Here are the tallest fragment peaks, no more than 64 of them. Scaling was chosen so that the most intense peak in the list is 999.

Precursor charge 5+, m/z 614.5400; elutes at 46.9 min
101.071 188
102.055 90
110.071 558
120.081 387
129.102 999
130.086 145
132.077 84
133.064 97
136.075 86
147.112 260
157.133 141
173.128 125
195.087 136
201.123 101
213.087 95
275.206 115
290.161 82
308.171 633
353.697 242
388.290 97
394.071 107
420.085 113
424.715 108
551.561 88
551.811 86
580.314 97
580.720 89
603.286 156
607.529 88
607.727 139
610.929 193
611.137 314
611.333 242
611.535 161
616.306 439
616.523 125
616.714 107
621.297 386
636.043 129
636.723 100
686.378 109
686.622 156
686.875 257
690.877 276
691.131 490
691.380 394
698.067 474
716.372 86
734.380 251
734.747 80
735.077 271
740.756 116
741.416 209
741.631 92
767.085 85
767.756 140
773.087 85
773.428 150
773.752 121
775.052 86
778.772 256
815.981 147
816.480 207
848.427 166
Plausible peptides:
- LGHPDTLNQGEFKELVRKDLQNFLKK as its M+1 isotope - 85%
- something else - 15%
Mods: none
Cleavages seen: 11 of 25
Protein match: Protein S100-A9 (S100A9, P06702)
Residues: 26-51
Observed mass: 3067.664 Da (M+1 peak)
Peaks accounted for:
101.071 188 Imm-Q
102.055 90 Imm-E
110.071 558 Imm-H
120.081 387 Imm-F
129.102 999 y1-H2O
130.086 145 y1-NH3
132.077 84 ?
133.064 97 ?
136.075 86 ?
147.112 260 y1
157.133 141 ?
173.128 125 ?
195.087 136 ?
201.123 101 ?
213.087 95 ?
275.206 115 y2
290.161 82 b3-H2O
308.171 633 b3
353.697 242 ?
388.290 97 y3
394.071 107 ?
420.085 113 ?
424.715 108 b8 2+
551.561 88 ?
551.811 86 ?
580.314 97 y24 5+
580.720 89 ?
603.286 156 b6-H2O
607.529 88 ?
607.727 139 ?
610.929 193 precursor-NH3 5+
611.137 314 ?
611.333 242 ?
611.535 161 ?
616.306 439 ?
616.523 125 ?
616.714 107 ?
621.297 386 b6
636.043 129 y15 3+
636.723 100 ?
686.378 109 ?
686.622 156 ?
686.875 257 ?
690.877 276 ?
691.131 490 ?
691.380 394 ?
698.067 474 y17 3+
716.372 86 b7-H2O
734.380 251 b7
734.747 80 ?
735.077 271 ?
740.756 116 y18 3+
741.416 209 ?
741.631 92 ?
767.085 85 ?
767.756 140 ?
773.087 85 ?
773.428 150 ?
773.752 121 ?
775.052 86 ?
778.772 256 y19 3+
815.981 147 y13 2+
816.480 207 y13 2+ 13C
848.427 166 b8

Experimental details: Organism(s): Homo sapiens. Protease used: trypsin. Fragmentation used: HCD.